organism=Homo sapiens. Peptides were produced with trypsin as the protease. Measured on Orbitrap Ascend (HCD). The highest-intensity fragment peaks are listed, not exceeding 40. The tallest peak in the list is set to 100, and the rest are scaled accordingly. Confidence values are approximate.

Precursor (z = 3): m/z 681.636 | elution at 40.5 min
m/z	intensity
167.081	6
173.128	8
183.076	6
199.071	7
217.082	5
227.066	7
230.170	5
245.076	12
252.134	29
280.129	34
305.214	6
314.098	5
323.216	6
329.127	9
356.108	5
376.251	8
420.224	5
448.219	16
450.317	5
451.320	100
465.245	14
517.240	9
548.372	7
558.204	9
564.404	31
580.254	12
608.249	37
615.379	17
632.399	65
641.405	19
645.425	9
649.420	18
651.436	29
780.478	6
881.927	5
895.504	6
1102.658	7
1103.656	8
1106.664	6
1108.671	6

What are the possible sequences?
- (ac)-AS(ph)PPAC(cam)PSEEDESLK(tmtpro) 99%

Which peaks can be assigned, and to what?
- y1 +K(tmtpro), 451.320
- y2 +L, 564.404
- y3 +S, 651.436
- y4 +E, 780.478
- y5 +D, 895.504
- y13++, 881.927
- b2-H3PO4, 183.076
- b3-H3PO4, 280.129
- b5-H3PO4, 448.219
- b6-H3PO4, 608.249
- int(SE-H2O), 199.071
- int(SE), 217.082
- int(ED-H2O), 227.066
- int(ED), 245.076
- int(PAC(cam)), 329.127
- int(PSEED), 558.204
- tag ion, 305.214

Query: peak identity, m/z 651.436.
The peak at m/z 651.436 comes from y3, that is, the last 3 residues (SLK), charge 1+.